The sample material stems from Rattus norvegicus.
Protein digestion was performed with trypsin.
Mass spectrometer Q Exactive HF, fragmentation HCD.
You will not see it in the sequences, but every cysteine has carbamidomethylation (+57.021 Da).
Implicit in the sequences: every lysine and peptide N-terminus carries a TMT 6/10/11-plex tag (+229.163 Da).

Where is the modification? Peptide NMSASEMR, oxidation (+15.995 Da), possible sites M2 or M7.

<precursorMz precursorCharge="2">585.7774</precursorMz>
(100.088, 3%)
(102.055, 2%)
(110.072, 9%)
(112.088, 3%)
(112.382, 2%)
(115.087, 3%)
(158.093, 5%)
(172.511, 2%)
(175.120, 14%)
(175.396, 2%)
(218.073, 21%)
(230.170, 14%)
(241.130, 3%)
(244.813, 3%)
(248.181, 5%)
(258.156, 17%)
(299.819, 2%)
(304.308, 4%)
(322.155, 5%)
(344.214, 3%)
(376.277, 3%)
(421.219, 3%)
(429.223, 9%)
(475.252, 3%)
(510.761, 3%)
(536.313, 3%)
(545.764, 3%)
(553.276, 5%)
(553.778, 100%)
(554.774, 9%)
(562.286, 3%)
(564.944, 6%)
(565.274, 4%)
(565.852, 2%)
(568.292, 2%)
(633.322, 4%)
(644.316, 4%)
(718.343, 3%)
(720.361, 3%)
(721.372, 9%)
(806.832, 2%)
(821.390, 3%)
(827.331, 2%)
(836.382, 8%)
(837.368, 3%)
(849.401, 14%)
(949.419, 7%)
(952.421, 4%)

Site assignment: M7 (NMSASEM(+15.99)R). The signal assigned to y(2) at 322.155, b(4) at 633.322 and b(6) at 849.401 is compatible with M7 and not with M2.

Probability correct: 99%
Matched peaks: {"imm(E)": 102.055, "imm(R-NH3)": 112.088, "y(1)-NH3": 158.093, "y(1)": 175.120, "whole tag": 230.170, "y(2)-CH4SO": 258.156, "y(2)": 322.155, "b(1)": 344.214, "b(2)": 475.252, "precursor-CH4SO^2": 553.778, "b(3)": 562.286, "b(4)": 633.322, "b(5)": 720.361, "y(7)": 827.331, "b(6)": 849.401}